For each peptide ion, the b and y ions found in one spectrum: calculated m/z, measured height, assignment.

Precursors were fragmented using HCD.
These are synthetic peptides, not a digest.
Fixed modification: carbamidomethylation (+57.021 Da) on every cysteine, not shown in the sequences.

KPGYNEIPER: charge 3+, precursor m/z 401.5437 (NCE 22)
(175.119 5) y1, (201.111 8) y3²⁺,
(226.155 1) b2, (257.653 1) y4²⁺,
(280.645 1) b5²⁺, (283.176 1) b3,
(304.162 1) y2, (345.166 6) b6²⁺,
(379.196 4) y6²⁺, (401.214 100) y3,
(401.708 1) b7²⁺, (446.240 1) b4,
(514.298 2) y4, (537.764 1) y9²⁺,
(560.283 3) b5, (643.341 1) y5,
(689.325 32) b6, (757.384 1) y6,
(802.409 1) b7

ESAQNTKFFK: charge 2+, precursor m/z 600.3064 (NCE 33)
(147.113 85) y1, (217.082 25) b2,
(288.119 4) b3, (294.181 82) y2,
(392.721 4) y6²⁺, (416.178 7) b4,
(441.250 78) y3, (456.751 14) y7²⁺,
(492.269 43) y8²⁺, (530.221 4) b5,
(535.785 40) y9²⁺, (569.345 36) y4,
(631.268 4) b6, (670.392 46) y5,
(759.363 7) b7, (784.435 100) y6,
(906.432 17) b8, (912.494 37) y7,
(983.531 39) y8, (1053.500 9) b9,
(1070.563 9) y9

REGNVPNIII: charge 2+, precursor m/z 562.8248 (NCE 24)
(132.102 9) y1, (245.186 29) y2,
(327.172 2) b6²⁺, (358.270 1) y3,
(384.193 15) b7²⁺, (440.735 80) b8²⁺,
(457.215 1) b4, (497.277 31) b9²⁺,
(556.284 27) b5, (569.366 10) y5,
(767.379 45) b7, (880.464 100) b8,
(993.548 11) b9

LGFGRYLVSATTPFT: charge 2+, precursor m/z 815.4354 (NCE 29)
(120.066 1) y1, (171.113 2) b2,
(267.134 15) y2, (318.181 1) b3,
(364.187 100) y3, (375.203 1) b4,
(404.229 1) b7²⁺, (453.763 1) b8²⁺,
(465.234 11) y4, (497.279 2) b9²⁺,
(531.304 2) b5, (532.798 1) b10²⁺,
(566.282 1) y5, (583.322 1) b11²⁺,
(633.846 1) b12²⁺, (682.372 1) b13²⁺,
(694.367 1) b6, (724.351 1) y7,
(755.906 1) b14²⁺, (807.451 5) b7,
(823.420 1) y8, (906.520 14) b8,
(993.552 4) b9, (1064.589 9) b10,
(1165.636 9) b11, (1266.684 45) b12,
(1312.690 1) y12

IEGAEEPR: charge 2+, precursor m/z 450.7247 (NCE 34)
(175.119 5) y1, (243.134 18) b2,
(265.632 1) y4²⁺, (272.172 52) y2,
(300.155 5) b3, (301.151 1) y5²⁺,
(371.193 1) b4, (401.214 9) y3,
(530.257 9) y4, (601.294 5) y5,
(658.315 100) y6, (787.358 43) y7

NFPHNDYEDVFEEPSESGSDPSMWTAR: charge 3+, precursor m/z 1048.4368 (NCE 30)
(175.119 6) y1, (347.204 10) y3,
(533.283 12) y4, (566.720 14) b9²⁺,
(754.328 25) y14²⁺, (848.408 100) y7,
(963.435 11) y8, (1017.406 4) b8,
(1050.467 5) y9, (1107.489 25) y10,
(1132.433 26) b9, (1194.521 27) y11,
(1231.501 18) b10, (1323.563 5) y12,
(1378.570 4) b11, (1410.595 4) y13,
(1507.612 29) b12, (1507.648 29) y14,
(1636.655 14) b13, (1636.691 14) y15

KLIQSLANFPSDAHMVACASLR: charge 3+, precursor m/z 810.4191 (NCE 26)
(175.119 42) y1, (242.186 18) b2,
(355.270 29) b3, (522.758 30) y9²⁺,
(558.276 53) y10²⁺, (606.303 22) y5,
(677.340 79) y6, (683.445 28) b6,
(707.832 89) y13²⁺, (761.904 58) b14²⁺,
(776.408 100) y7, (781.366 20) y14²⁺,
(827.424 27) b15²⁺, (838.388 42) y15²⁺,
(873.906 56) y16²⁺, (876.959 15) b16²⁺,
(907.449 93) y8, (930.448 39) y17²⁺,
(973.964 52) y18²⁺, (1015.594 24) b9,
(1037.994 50) y19²⁺, (1044.508 33) y9,
(1115.545 18) y10, (1151.078 21) y21²⁺,
(1314.705 25) b12, (1385.742 24) b13,
(1414.657 22) y13

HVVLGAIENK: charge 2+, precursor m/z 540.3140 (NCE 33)
(147.113 13) y1, (237.135 100) b2,
(261.156 35) y2, (289.176 1) b6²⁺,
(336.203 24) b3, (345.719 1) b7²⁺,
(372.716 1) y7²⁺, (390.198 16) y3,
(410.240 1) b8²⁺, (449.287 11) b4,
(467.261 1) b9²⁺, (471.785 1) y9²⁺,
(503.282 8) y4, (506.309 5) b5,
(574.320 4) y5, (577.346 24) b6,
(631.341 20) y6, (690.430 12) b7,
(744.425 20) y7, (819.472 9) b8,
(843.493 63) y8, (933.515 2) b9,
(942.562 15) y9

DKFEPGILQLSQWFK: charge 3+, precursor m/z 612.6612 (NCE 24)
(147.113 10) y1, (244.129 3) b2,
(294.181 10) y2, (337.661 1) b6²⁺,
(348.179 1) y5²⁺, (391.198 1) b3,
(394.203 12) b7²⁺, (404.721 6) y6²⁺,
(450.745 16) b8²⁺, (468.751 9) y7²⁺,
(480.261 11) y3, (514.774 16) b9²⁺,
(520.240 20) b4, (525.293 21) y8²⁺,
(571.316 14) b10²⁺, (608.319 12) y4,
(614.832 1) b11²⁺, (617.293 2) b5,
(658.872 18) y11²⁺, (674.314 34) b6,
(678.862 1) b12²⁺, (695.351 73) y5,
(771.901 4) b13²⁺, (787.398 100) b7,
(808.435 76) y6, (845.435 3) b14²⁺,
(900.483 25) b8, (936.494 54) y7,
(1028.541 25) b9, (1049.578 13) y8,
(1141.625 2) b10, (1356.716 1) b12

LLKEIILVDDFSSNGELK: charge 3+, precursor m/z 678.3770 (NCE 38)
(147.113 31) y1, (227.175 36) b2,
(260.197 48) y2, (355.270 10) b3,
(389.239 7) y3, (446.261 37) y4,
(484.313 84) b4, (560.304 24) y5,
(597.397 100) b5, (647.336 56) y6,
(710.481 99) b6, (734.368 99) y7,
(823.565 39) b7, (881.436 37) y8,
(996.463 25) y9, (1111.490 47) y10,
(1152.688 5) b10, (1210.559 12) y11

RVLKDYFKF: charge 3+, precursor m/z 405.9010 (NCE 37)
(166.086 66) y1, (249.182 2) b4²⁺,
(256.177 100) b2, (294.181 73) y2,
(302.660 1) y4²⁺, (306.695 39) b5²⁺,
(369.261 94) b3, (388.227 12) b6²⁺,
(424.221 3) y6²⁺, (441.250 15) y3,
(461.761 1) b7²⁺, (497.356 39) b4,
(525.808 1) b8²⁺, (604.313 4) y4,
(612.383 89) b5, (719.340 3) y5,
(775.446 11) b6, (922.515 5) b7

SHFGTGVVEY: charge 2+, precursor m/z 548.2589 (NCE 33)
(182.081 94) y1, (225.098 17) b2,
(311.124 8) y2, (343.666 1) b7²⁺,
(372.167 17) b3, (410.192 1) y3,
(429.188 6) b4, (530.236 6) b5,
(587.257 26) b6, (686.326 100) b7,
(785.394 60) b8, (914.437 36) b9

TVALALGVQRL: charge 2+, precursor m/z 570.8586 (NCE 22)
(132.102 1) y1, (201.123 40) b2,
(272.160 34) b3, (288.203 8) y2,
(378.740 1) y7²⁺, (385.245 21) b4,
(416.262 15) y3, (435.282 2) y8²⁺,
(456.282 32) b5, (470.801 16) y9²⁺,
(505.311 26) b10²⁺, (515.330 16) y4,
(520.335 1) y10²⁺, (569.366 23) b6,
(572.352 100) y5, (626.387 7) b7,
(685.436 59) y6, (725.456 5) b8,
(756.473 58) y7, (853.514 4) b9,
(869.557 23) y8, (940.594 72) y9

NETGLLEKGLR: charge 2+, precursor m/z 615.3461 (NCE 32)
(175.119 11) y1, (244.093 50) b2,
(288.203 1) y2, (345.140 12) b3,
(345.224 27) y3, (358.227 6) y6²⁺,
(402.162 8) b4, (414.769 5) y7²⁺,
(443.279 12) y8²⁺, (473.319 29) y4,
(493.803 63) y9²⁺, (515.246 6) b5,
(558.325 16) y10²⁺, (602.362 46) y5,
(715.446 65) y6, (828.530 19) y7,
(885.552 86) y8, (986.599 100) y9,
(1115.642 4) y10